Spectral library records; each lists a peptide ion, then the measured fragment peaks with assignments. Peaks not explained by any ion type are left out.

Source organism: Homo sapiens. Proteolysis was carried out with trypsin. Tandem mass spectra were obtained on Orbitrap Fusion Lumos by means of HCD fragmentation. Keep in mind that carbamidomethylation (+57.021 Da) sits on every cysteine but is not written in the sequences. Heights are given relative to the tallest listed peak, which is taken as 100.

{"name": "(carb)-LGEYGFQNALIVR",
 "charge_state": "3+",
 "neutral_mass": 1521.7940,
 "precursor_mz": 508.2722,
 "peaks": [[120.081, 58, "imm(F)"], [129.103, 62, "a1"], [136.076, 65, "imm(Y)"], [157.098, 35, "b1"], [159.077, 6, "internal GE-CO"], [175.119, 42, "y1"], [177.103, 30, "internal GF-CO"], [187.072, 21, "internal GE"], [205.097, 10, "internal GF"], [214.119, 27, "b2"], [221.092, 9, "internal YG"], [243.110, 8, "internal QN"], [257.161, 13, "y2-NH3"], [274.188, 37, "y2"], [276.135, 9, "internal FQ"], [299.171, 7, "internal NAL"], [332.124, 14, "internal GEY-H2O"], [343.161, 15, "b3"], [350.134, 8, "internal GEY"], [387.272, 86, "y3"], [407.156, 6, "internal GEYG"], [500.356, 100, "y4"], [571.394, 53, "y5"], [668.410, 19, "y6-NH3"], [685.437, 99, "y6"], [796.469, 32, "y7-NH3"], [813.495, 51, "y7"], [960.563, 12, "y8"], [1000.564, 7, "y9-NH3"], [1017.585, 27, "y9"]]}
How sure: high, 85%